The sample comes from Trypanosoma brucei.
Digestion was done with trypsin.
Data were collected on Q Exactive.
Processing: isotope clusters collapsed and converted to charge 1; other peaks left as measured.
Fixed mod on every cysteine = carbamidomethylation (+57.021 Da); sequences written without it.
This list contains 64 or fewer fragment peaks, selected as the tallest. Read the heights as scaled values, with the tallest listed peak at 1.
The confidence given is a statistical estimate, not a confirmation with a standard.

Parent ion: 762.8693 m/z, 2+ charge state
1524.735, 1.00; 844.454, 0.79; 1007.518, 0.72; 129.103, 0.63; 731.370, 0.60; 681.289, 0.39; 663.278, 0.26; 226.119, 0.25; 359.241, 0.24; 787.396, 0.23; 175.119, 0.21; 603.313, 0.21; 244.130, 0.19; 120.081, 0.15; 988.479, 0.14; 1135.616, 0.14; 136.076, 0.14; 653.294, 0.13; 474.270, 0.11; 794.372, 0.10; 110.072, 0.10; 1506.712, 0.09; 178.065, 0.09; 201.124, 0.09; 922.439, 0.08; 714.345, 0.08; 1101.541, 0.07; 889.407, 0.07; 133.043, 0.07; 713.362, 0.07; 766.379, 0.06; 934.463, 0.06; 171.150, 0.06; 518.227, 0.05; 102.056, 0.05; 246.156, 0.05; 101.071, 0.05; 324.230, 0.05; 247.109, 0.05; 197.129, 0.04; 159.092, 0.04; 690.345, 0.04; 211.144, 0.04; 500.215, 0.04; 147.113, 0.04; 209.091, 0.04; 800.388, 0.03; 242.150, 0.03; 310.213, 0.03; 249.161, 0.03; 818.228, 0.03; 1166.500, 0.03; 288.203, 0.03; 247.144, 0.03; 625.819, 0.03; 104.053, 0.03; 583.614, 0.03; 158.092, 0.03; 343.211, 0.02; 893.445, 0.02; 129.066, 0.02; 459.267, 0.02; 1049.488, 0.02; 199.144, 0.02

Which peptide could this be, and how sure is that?
[Gln->pyro-Glu]-QYDKYIQEDLAR (99%)

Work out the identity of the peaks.
101.07 (imm(Q)), 102.06 (imm(E)), 136.08 (imm(Y)), 158.09 (y(1)-17), 175.12 (y(1)), 242.15 (internal IQ), 244.13 (internal DK), 246.16 (y(2)), 247.11 (a(2)), 359.24 (y(3)), 474.27 (y(4)), 500.22 (b(4)-18), 518.23 (b(4)), 603.31 (y(5)), 625.82 (y(10)^2+), 653.29 (a(5)), 663.28 (b(5)-18), 681.29 (b(5)), 713.36 (y(6)-18), 714.35 (y(6)-17), 731.37 (y(6)), 766.38 (a(6)), 794.37 (b(6)), 844.45 (y(7)), 922.44 (b(7)), 1007.52 (y(8)), 1135.62 (y(9)), 1166.50 (b(9)), 1524.74 (prec)

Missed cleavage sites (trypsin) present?
Missed cleavages: 1; C-terminal to K4.

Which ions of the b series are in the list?
b4, b5, b6, b7 and b9.

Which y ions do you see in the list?
y1, y2, y3, y4, y5, y6, y7, y8, y9 and y10.